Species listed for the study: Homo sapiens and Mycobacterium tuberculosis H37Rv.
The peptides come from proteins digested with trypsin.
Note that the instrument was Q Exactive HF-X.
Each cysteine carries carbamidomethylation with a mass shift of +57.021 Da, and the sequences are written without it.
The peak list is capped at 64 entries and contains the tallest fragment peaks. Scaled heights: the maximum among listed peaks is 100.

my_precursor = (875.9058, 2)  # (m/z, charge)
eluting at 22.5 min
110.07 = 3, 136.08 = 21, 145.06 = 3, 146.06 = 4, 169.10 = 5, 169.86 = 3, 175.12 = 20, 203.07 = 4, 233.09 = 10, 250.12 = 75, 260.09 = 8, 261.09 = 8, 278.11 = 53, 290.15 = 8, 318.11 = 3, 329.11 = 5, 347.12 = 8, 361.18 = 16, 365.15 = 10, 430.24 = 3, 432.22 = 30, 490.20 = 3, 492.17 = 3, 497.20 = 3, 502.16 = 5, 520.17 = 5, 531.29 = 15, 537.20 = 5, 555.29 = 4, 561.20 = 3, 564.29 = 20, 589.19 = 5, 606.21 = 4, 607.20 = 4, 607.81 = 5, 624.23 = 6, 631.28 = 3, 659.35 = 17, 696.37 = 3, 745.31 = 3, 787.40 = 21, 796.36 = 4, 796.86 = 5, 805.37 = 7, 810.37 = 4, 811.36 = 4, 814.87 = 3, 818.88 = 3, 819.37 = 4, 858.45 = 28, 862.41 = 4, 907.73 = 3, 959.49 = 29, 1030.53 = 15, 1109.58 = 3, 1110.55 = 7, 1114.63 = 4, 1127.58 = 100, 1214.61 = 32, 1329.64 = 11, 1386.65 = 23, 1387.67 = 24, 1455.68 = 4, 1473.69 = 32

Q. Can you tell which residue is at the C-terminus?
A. Residue: arginine (R).

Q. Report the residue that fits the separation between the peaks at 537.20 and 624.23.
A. The gap comes to 87.03. The residue that fits is serine (S), residue mass 87.03.

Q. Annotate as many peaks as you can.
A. 175.12 y1 +R, 290.15 y2 +D, 361.18 y3 +A, 432.22 y4 +A, 531.29 y5 +V, 659.35 y6 +Q, 787.40 y7 +Q, 858.45 y8 +A, 959.49 y9 +T, 1030.53 y10 +A, 1127.58 y11 +P, 564.29 y11^2, 1214.61 y12 +S, 607.81 y12^2, 1329.64 y13 +D, 1386.65 y14 +G, 1473.69 y15 +S, 818.88 y16^2 +Y, 278.11 b2 +NY, 365.15 b3 +S, 537.20 b5 +GD, 624.23 b6 +S, 1110.55 y11-NH3, 555.29 y11-H2O^2, 1455.68 y15-H2O, 810.37 y16-NH3^2, 261.09 b2-NH3, 520.17 b5-NH3, 606.21 b6-H2O, 607.20 b6-NH3, 250.12 a2, 145.06 internal-SG, 169.10 internal-PA, 203.07 internal-DS, 260.09 internal-SGD, 347.12 internal-SGDS, 136.08 imm. Y, 1387.67 y14 M+1

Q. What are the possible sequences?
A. NYSGDSPATAQQVAADR 0.99